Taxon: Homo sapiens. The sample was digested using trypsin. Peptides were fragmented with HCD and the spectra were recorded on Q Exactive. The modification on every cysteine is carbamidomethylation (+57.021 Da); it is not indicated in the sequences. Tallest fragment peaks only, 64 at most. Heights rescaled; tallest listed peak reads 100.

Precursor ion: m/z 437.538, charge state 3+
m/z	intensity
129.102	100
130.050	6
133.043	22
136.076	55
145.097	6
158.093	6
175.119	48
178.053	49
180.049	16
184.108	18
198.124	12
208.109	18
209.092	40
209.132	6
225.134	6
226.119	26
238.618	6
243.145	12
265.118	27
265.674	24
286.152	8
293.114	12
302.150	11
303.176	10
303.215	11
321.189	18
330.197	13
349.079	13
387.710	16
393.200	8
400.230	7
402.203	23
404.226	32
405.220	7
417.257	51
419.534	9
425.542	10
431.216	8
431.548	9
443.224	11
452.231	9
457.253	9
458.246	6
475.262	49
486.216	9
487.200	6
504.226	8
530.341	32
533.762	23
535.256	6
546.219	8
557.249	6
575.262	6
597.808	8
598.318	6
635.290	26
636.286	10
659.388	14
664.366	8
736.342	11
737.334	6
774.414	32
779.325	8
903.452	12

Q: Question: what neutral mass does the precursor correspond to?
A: Neutral mass = 3 × (m/z − 1.00728) = 1309.592 Da.

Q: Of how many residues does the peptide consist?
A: It contains 11 residues.

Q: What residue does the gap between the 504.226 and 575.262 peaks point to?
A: Gap of 71.036 observed, consistent with residue mass 71.037 for alanine (A).

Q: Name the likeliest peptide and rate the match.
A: KCNTATCATQR
Probability correct: 0.95

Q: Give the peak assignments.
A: y4 = 475.262, y1 = 175.119, y3 = 404.226, y5 = 635.290, immonium C(cam) = 133.043, y6 = 736.342, y2 = 303.176, b4-18 = 486.216, y4-18 = 457.253, y2-17 = 286.152, b4 = 504.226, b4-17 = 487.200, b5 = 575.262, b5-18 = 557.249, y1-17 = 158.093

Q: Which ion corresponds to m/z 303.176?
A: m/z 303.176 is assigned as y2, that is, the last 2 residues (QR), charge 1+.

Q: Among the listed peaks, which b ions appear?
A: b4 and b5.

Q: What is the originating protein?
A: Islet amyloid polypeptide (IAPP, P10997), residues 34 to 44.